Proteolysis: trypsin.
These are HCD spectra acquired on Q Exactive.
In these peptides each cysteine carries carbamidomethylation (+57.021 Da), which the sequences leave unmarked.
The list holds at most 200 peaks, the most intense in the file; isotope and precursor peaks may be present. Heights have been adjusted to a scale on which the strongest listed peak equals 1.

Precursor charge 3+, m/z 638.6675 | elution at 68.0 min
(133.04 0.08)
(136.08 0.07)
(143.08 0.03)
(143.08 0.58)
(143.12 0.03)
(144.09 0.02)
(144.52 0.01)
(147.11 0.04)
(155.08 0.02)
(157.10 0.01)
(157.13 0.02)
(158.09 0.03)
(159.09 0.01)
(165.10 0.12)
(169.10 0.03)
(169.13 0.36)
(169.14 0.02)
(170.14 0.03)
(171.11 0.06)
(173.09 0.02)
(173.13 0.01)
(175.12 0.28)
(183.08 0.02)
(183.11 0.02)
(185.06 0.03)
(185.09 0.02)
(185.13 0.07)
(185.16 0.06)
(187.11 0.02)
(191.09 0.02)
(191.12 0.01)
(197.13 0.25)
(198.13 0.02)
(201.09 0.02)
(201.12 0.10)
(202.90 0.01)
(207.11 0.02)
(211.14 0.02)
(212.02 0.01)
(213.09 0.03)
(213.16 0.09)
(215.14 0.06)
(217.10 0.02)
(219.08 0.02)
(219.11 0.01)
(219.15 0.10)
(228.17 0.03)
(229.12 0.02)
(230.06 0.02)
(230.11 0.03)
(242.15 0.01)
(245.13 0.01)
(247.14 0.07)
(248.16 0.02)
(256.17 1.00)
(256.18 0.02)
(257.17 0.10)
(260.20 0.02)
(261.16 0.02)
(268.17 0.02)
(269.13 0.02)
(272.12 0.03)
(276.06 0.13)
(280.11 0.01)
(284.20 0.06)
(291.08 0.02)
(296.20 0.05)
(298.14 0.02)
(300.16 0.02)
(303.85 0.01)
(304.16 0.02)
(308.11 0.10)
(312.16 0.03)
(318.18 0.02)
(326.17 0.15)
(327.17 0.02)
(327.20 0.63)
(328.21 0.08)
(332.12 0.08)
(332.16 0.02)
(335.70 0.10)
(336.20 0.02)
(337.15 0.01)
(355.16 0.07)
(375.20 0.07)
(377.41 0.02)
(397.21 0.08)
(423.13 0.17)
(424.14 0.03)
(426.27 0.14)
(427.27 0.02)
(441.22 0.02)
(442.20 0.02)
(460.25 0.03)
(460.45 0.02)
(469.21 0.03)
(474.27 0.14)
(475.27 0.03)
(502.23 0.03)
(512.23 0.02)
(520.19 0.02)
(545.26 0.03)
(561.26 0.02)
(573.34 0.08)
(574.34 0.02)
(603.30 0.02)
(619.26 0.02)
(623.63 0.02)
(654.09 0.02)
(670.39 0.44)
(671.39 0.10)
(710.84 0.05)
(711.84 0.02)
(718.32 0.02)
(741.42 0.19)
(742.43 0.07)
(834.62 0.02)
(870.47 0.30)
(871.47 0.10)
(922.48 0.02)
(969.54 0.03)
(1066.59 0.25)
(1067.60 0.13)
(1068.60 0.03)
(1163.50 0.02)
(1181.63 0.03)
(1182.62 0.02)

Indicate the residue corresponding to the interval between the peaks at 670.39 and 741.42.
The distance between the peaks is 71.03, which fits the residue mass of alanine (A), 71.04.

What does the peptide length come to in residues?
17 residues.

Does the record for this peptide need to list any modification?
Yes. The peptide carries the following: carbamylation on the N-terminus.

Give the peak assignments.
- 175.12: y1 +R
- 304.16: y2 +E
- 375.20: y3 +A
- 474.27: y4 +V
- 670.39: y6 +PV
- 335.70: y6++
- 741.42: y7 +A
- 870.47: y8 +E
- 969.54: y9 +V
- 1066.59: y10 +P
- 1181.63: y11 +D
- 143.08: b1 +(+43.01)-V
- 256.17: b2 +L
- 327.20: b3 +A
- 426.27: b4 +V
- 573.34: b5 +F
- 158.09: y1-NH3
- 228.17: a2
- 143.12: int AV-CO
- 157.13: int LA-CO
- 169.10: int AP
- 169.13: int PV-CO
- 171.11: int AV
- 173.09: int EA-CO
- 183.08: int EA-H2O
- 185.09: int DP-CO
- 185.13: int LA
- 197.13: int PV
- 201.09: int EA
- 201.12: int VE-CO
- 213.09: int DP
- 219.15: int VF-CO
- 229.12: int VE
- 247.14: int VF
- 268.17: int APV
- 276.06: int CD
- 280.11: int FC-CO
- 284.20: int LAV
- 296.20: int PVV
- 298.14: int EAP
- 300.16: int VEA
- 308.11: int FC
- 312.16: int DPV
- 318.18: int AVF
- 326.17: int PVE
- 397.21: int PVEA
- 423.13: int FCD
- 520.19: int FCDP
- 133.04: imm C(cam)
- 144.09: b1 M+1
- 170.14: int PV-CO M+1
- 198.13: int PV M+1
- 257.17: b2 M+1
- 327.17: int PVE M+1
- 328.21: b3 M+1
- 336.20: y6++ M+1
- 424.14: int FCD M+1
- 427.27: b4 M+1
- 475.27: y4 M+1
- 574.34: b5 M+1
- 671.39: y6 M+1
- 742.43: y7 M+1
- 871.47: y8 M+1
- 1067.60: y10 M+1
- 1068.60: y10 M+2
- 1182.62: y11 M+1

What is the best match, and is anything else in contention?
1. (+43.01)-VLAVFCDPVEAPVVAER (0.90)

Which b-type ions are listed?
b1, b2, b3, b4 and b5.

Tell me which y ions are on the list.
y1, y2, y3, y4, y6, y7, y8, y9, y10 and y11.

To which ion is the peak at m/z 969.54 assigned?
Ion y9 is the peak at m/z 969.54: the last 9 residues (VEAPVVAER), charge 1+.

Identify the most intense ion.
m/z 256.17 corresponds to b2, i.e. the first 2 residues (VL), charge 1+.